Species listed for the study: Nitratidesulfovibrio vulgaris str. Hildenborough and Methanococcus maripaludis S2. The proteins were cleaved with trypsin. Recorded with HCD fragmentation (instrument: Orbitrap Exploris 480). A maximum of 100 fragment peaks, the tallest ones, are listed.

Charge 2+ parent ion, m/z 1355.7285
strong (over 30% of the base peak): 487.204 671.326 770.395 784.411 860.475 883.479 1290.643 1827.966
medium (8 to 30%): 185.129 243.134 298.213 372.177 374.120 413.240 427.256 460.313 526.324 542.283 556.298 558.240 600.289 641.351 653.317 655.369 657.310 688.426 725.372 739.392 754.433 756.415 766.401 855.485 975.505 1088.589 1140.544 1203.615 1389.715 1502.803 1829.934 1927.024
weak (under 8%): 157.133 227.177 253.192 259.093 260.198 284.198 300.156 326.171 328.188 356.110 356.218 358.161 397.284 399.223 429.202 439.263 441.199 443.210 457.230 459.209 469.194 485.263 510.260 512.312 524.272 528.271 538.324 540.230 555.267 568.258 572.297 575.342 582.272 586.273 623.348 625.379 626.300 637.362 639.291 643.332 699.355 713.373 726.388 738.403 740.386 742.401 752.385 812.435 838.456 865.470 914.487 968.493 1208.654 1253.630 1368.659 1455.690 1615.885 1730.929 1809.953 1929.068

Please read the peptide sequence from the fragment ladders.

Precursor m/z = 1355.7285, charge = 2+, neutral mass = 2709.442 Da.

y ladder (C-terminus first), start = water + proton (19.018):
y2 260.198: +241.180 = possibly K + L/I
y4 460.313: +200.115 = possibly L/I + S, or T + V
y5 575.342: +115.029 = D
y6 688.426: +113.084 = L/I
y8 860.475: +172.049 = possibly D + G
y9 975.505: +115.030 = D
y10 1088.589: +113.084 = L/I
y11 1203.615: +115.026 = D
y12 1290.643: +87.028 = S
y13 1389.715: +99.072 = V
y14 1502.803: +113.088 = L/I
y15 1615.885: +113.082 = L/I
y17 1827.966: +212.081 = possibly D + P
y18 1927.024: +99.058 = V
Remainder from the last y ion to MH+: 783.43 = a stretch of undetermined residues

From a start of one proton (1.007), the b ions read from the N-terminal end:
b2 185.129: +184.122 = possibly A + L/I
b3 298.213: +113.084 = L/I
b4 427.256: +129.043 = E
b5 556.298: +129.042 = E
b6 671.326: +115.028 = D
b7 784.411: +113.085 = L/I
b8 883.479: +99.068 = V
b ion 1208.654: +325.175 = a stretch of undetermined residues

What the steps support is [184.122]LEEDLV[212.081]LLVSDLD[172.049]LD[200.115][241.180]; they leave the rest open. L is written for L/I.

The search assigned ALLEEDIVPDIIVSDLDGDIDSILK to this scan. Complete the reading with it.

AL weighs 184.121, for the gap of 184.122.
PD weighs 212.080, for the gap of 212.081.
GD weighs 172.048, for the gap of 172.049.
SI weighs 200.116, for the gap of 200.115.
LK weighs 241.179, for the gap of 241.180.
Calculated mass 2709.421 Da; observed 2709.442 Da.

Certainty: very strong, 99%
Identified fragments: a2 (157.13); b2 (185.13); internal LL (227.18); internal LE (243.13); internal EE (259.09); y2 (260.20); b3 (298.21); internal PDI (326.17); internal DIV (328.19); internal EED-18 (356.11); internal LLE (356.22); internal EDI (358.16); internal LEE (372.18); internal EED (374.12); b4 (427.26); internal EDIV (457.23); y4 (460.31); internal LLEE (485.26); internal LEED (487.20); internal PDIIV (538.32); b5 (556.30); y5 (575.34); a6 (643.33); b6-18 (653.32); b6 (671.33); y6 (688.43); a7 (756.42); b7-18 (766.40); b7 (784.41); a8 (855.49); y8 (860.48); b8-18 (865.47); b8 (883.48); y17^2+ (914.49); y9 (975.51); y10 (1088.59); y11 (1203.62); b11 (1208.65); y12 (1290.64); y13 (1389.72); y14 (1502.80); y15 (1615.89); y17-18 (1809.95); y17 (1827.97); y18 (1927.02)